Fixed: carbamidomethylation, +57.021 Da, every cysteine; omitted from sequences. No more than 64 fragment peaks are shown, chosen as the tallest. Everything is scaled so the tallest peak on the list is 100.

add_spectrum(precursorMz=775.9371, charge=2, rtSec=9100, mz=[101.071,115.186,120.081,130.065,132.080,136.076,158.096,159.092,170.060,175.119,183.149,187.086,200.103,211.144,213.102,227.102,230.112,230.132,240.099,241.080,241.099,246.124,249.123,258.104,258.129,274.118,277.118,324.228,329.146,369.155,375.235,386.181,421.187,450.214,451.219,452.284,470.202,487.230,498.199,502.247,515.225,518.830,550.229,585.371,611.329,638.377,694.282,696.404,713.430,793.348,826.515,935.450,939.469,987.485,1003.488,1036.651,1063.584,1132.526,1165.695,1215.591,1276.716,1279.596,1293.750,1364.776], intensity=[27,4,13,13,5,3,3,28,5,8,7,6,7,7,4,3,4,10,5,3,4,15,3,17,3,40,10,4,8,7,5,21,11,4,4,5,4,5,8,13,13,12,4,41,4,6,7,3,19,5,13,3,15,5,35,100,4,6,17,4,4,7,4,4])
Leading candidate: WAQEPLLQPLSLR (very high)
Molecular formula: C72H115N19O19; Theoretical neutral mass: 1549.8617 Da; Precursor error: -1.3 ppm; Share of listed intensity explained: 57%; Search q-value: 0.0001; From protein: Chromosome 20 C16orf89 homolog (C20H16orf89, A0A5F7Z7T4); Protein positions: 79-91; Precursor neutral mass: 1549.860 Da
Peak identities: 101.071 is immonium Q, 159.092 is immonium W, 175.119 is y1, 183.149 is int PL-CO, 200.103 is int AQ, 211.144 is int PL, 227.102 is int EP, 230.132 is a2, 324.228 is int PLL, 329.146 is int AQE, 369.155 is b3-NH3, 375.235 is y3, 386.181 is b3, 452.284 is int PLLQ, 487.230 is a4, 498.199 is b4-NH3, 515.225 is b4, 518.830 is y9^2+, 585.371 is y5, 638.377 is y11-H2O^2+, 696.404 is y6-NH3, 713.430 is y6, 826.515 is y7, 1036.651 is y9, 1165.695 is y10, 1276.716 is y11-NH3, 1293.750 is y11
Further peaks fit a co-eluting peptide: SWFEPLVEDM[+15.9949]QR (2+, m/z 776.86): 274.118 is b2, 421.187 is b3, 450.214 is y3, 550.229 is b4, 694.282 is y5, 793.348 is y6, 1003.488 is y8, 1132.526 is y9, 1279.596 is y10

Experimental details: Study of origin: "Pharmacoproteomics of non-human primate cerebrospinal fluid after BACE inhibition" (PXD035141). Sampled organism(s): Macaca mulatta. Experimental condition: material: cerebrospinal fluid. The digesting enzyme was trypsin. The measurements used Q Exactive as the mass spectrometer and HCD for fragmentation.